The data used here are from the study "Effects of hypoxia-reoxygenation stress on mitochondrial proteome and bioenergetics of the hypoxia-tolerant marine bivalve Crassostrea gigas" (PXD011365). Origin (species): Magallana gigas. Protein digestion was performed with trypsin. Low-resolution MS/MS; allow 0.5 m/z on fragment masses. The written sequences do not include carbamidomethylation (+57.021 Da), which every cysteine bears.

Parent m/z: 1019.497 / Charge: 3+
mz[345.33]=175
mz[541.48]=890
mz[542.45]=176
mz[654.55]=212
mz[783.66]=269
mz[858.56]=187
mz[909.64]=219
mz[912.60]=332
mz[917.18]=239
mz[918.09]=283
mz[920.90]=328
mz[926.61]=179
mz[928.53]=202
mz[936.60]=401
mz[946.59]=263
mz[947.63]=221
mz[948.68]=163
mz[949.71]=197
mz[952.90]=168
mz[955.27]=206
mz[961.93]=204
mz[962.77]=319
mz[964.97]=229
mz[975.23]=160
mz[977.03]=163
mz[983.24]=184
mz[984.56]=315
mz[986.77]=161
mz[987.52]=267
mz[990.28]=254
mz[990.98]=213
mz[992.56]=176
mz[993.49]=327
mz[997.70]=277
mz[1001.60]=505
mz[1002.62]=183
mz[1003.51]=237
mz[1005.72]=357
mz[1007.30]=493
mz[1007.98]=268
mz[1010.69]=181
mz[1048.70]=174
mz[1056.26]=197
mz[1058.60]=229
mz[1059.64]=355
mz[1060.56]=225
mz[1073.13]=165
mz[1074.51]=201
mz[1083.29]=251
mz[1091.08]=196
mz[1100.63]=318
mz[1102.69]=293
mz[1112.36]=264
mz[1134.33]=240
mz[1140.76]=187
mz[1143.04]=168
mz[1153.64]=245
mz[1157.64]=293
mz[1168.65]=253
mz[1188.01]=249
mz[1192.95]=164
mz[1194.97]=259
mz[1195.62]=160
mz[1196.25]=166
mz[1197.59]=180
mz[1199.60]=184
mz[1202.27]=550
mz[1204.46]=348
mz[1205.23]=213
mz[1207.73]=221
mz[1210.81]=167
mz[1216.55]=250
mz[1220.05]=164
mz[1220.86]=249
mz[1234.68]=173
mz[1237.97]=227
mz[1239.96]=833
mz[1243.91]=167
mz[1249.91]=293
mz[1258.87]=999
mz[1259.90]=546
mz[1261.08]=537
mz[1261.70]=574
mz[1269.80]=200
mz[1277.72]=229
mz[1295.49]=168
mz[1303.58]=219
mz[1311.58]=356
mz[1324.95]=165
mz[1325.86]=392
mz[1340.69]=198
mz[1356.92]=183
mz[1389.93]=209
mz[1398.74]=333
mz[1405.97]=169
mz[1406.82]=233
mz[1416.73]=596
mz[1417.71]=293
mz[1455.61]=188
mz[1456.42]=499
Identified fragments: {"y3 +VVK": 345.33, "y5 +PV": 541.48, "y6 +I": 654.55, "y7 +E": 783.66, "y8 +E": 912.60, "y9 +F": 1059.64, "y11 +SM": 1277.72, "y12 +E": 1406.82, "y16++": 920.90, "y19++ +QAA": 1056.26, "y24++": 1311.58, "b9": 946.59, "b10 +Q": 1074.51, "b12 +AA": 1216.55, "b13 +S": 1303.58, "b14 +I": 1416.73, "b20++": 1073.13, "b22++ +EE": 1202.27, "b23++ +I": 1258.87, "b25++ +PV": 1356.92, "b9-H2O": 928.53, "b12-NH3": 1199.60, "y5 iso1": 542.45, "y9 iso1": 1060.56, "b14 iso1": 1417.71}
Best match: DGDFTPEAIQAASISFESMFEEIPVVVK - 99%
Explained intensity: 29%